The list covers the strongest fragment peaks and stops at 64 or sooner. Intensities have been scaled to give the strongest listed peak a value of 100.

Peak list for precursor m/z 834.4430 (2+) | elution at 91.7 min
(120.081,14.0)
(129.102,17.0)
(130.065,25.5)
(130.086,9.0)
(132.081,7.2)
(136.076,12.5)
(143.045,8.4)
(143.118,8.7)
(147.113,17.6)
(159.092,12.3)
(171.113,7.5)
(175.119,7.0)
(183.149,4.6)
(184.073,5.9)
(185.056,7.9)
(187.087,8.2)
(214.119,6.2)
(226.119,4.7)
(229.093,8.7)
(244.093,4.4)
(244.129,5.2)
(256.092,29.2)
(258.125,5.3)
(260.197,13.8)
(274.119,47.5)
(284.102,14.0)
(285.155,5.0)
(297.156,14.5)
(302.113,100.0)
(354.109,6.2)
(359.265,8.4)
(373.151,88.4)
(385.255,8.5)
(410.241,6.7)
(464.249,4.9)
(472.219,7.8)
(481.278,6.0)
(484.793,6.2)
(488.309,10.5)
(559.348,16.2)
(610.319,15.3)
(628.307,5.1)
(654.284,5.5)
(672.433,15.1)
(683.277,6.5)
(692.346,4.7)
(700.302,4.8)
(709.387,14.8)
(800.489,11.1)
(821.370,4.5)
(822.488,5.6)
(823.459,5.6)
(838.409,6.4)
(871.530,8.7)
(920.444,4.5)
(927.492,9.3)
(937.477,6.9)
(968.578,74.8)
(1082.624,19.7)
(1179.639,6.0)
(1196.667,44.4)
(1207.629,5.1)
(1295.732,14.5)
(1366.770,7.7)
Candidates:
1) DWAVNNPAQLAEVLK, probability 99%
Modifications: none
Elemental formula: C75H118N20O23
Theoretical neutral mass: 1666.8679 Da
Mass error: +2.1 ppm
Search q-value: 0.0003
Precursor neutral mass: 1666.871 Da
Residues whose order the peaks leave open: D1-W2
Ion assignments:
* 129.102 = y_1-H2O
* 130.086 = y_1-NH3
* 143.118 = internal AV-CO
* 147.113 = y_1
* 159.092 = W immonium
* 171.113 = internal AV
* 214.119 = internal VN
* 229.093 = internal NN
* 258.125 = internal WA
* 260.197 = y_2
* 274.119 = a_2
* 284.102 = b_2-H2O
* 285.155 = internal AVN
* 297.156 = internal PAQ
* 302.113 = b_2
* 359.265 = y_3
* 373.151 = b_3
* 410.241 = internal PAQL
* 472.219 = b_4
* 481.278 = internal PAQLA
* 484.793 = y_9++
* 488.309 = y_4
* 559.348 = y_5
* 610.319 = internal PAQLAE
* 672.433 = y_6
* 683.277 = b_6-NH3
* 700.302 = b_6
* 800.489 = y_7
* 871.530 = y_8
* 968.578 = y_9
* 1082.624 = y_10
* 1179.639 = y_11-NH3
* 1196.667 = y_11
* 1295.732 = y_12
* 1366.770 = y_13

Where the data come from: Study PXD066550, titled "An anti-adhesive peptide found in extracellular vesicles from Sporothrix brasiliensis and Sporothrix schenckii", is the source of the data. Source organism: Sporothrix sp. EVs lyophilized, bead-lysed in 8 M urea, reduced (DTT), alkylated (iodoacetamide), trypsin-digested, stage-tip desalted; nanoLC C18 90-min gradient on Orbitrap Exploris 480, DDA with HCD. Digestion enzyme: trypsin. MS2 spectra: HCD, acquired on Orbitrap Exploris 480.